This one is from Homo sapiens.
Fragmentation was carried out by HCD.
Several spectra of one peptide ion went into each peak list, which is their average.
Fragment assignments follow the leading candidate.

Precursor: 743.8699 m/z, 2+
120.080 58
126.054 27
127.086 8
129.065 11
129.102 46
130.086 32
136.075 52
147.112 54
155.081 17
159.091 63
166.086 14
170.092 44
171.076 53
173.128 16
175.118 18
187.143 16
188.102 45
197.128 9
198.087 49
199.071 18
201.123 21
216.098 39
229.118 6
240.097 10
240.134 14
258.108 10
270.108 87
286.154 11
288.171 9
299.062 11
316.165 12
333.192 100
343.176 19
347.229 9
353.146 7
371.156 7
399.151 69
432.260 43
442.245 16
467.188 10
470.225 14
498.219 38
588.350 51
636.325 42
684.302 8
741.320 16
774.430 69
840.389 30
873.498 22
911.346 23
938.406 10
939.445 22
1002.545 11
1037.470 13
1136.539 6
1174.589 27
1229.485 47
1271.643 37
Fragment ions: y(1) at 147.112; y(2) at 333.192; y(3) at 432.260; y(5) at 588.350; y(6) at 774.430; y(7) at 873.498; y(8) at 1002.545; y(10) at 1174.589; y(11) at 1271.643; y(11)^2 at 636.325; b(2) at 216.098; y(1)-H2O at 129.102; y(1)-NH3 at 130.086; y(2)-NH3 at 316.165; b(2)-H2O at 198.087; b(2)-NH3 at 199.071; b(4)-NH3 at 353.146; b(5)-H2O at 467.188; b(9)-H2O at 938.406; b(10)-H2O at 1037.470; b(11)-H2O at 1136.539; a(2) at 188.102; internal PG-CO at 127.086; internal PG at 155.081; internal EV-CO at 201.123; internal EV at 229.118; internal PGD at 270.108; internal VW at 286.154; internal VWG at 343.176; internal PGDE at 399.151; internal VWGV at 442.245; internal PGDEV at 498.219; internal PGDEVW at 684.302; immonium W at 159.091
Suggested sequence: QSPGDEVWGVVWK
Confidence in the match: 0.99
Modifications: none
Calculated monoisotopic mass: 1485.7252 Da